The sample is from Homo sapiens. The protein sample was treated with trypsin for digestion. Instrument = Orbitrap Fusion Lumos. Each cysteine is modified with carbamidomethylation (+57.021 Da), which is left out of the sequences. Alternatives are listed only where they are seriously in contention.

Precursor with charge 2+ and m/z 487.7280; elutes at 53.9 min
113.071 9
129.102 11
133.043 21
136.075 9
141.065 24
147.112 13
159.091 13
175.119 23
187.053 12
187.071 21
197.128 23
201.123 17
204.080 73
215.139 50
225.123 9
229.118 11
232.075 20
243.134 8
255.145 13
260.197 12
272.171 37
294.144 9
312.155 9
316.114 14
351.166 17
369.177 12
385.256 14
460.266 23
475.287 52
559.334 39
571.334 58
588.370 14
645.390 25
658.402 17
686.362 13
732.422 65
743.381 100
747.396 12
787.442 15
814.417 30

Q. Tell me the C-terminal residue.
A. It is arginine (R).

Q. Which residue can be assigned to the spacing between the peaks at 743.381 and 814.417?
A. The spacing comes out at 71.036. That corresponds to alanine (A), residue mass 71.037.

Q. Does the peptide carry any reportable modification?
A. No, nothing to report.

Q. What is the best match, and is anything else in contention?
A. CAGDWLPR [0.99]

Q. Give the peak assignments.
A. 133.04 is a1, 159.09 is imm(W), 175.12 is y1, 204.08 is a2, 232.08 is b2, 255.15 is y2-NH3, 272.17 is y2, 385.26 is y3, 571.33 is y4, 686.36 is y5, 743.38 is y6, 814.42 is y7
Likely also present: ELSGLGSALK (2+, m/z 487.78): 147.11 is y1, 243.13 is b2, 260.20 is y2, 475.29 is y5, 588.37 is y6, 645.39 is y7, 732.42 is y8